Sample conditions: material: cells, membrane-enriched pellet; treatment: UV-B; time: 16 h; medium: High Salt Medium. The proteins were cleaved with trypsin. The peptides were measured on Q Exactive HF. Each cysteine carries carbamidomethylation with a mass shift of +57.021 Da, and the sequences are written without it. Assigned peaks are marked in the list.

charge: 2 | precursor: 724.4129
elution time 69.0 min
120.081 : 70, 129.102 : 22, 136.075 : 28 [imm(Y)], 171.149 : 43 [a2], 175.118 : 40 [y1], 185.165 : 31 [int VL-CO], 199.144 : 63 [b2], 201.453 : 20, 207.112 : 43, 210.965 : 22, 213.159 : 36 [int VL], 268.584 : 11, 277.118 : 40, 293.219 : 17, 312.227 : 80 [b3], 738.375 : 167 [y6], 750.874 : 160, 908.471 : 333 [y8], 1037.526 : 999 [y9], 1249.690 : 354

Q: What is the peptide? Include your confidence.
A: VVLVEGIYALSER
Assignment confidence: very strong, 99%